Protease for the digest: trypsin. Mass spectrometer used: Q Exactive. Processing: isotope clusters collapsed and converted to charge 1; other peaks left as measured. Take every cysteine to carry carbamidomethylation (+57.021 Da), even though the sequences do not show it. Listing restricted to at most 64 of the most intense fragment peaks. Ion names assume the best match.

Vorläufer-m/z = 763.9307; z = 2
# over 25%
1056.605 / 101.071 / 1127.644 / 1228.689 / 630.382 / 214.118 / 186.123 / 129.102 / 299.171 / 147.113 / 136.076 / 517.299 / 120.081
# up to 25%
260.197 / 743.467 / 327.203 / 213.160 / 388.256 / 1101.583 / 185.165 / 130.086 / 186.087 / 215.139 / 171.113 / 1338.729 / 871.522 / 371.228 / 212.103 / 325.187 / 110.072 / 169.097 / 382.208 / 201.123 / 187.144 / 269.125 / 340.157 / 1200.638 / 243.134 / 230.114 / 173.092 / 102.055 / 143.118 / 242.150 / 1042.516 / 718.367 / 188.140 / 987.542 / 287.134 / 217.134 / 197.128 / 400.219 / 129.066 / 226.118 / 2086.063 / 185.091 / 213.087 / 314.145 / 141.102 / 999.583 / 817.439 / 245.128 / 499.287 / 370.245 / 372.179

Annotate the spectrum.
mz,ion
147.113,y1
260.197,y2
388.256,y3
517.299,y4
630.382,y5
743.467,y6
871.522,y7
999.583,y8
1056.605,y9
1127.644,y10
1228.689,y11
171.113,b2
299.171,b3
400.219,b4
129.102,y1-H2O
130.086,y1-NH3
370.245,y3-H2O
371.228,y3-NH3
499.287,y4-H2O
1338.729,y12-H2O
382.208,b4-H2O
143.118,a2
129.066,AG internal
173.092,TA internal
186.087,GQ internal
212.103,QT-H2O internal
215.139,LE-CO internal
230.114,QT internal
242.150,QI internal
243.134,LE internal
269.125,GQT-H2O internal
287.134,GQT internal
314.145,GQQ internal
101.071,imm(Q)
102.055,imm(E)

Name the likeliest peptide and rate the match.
LGQTAGQQILEQLK (prob. 99%)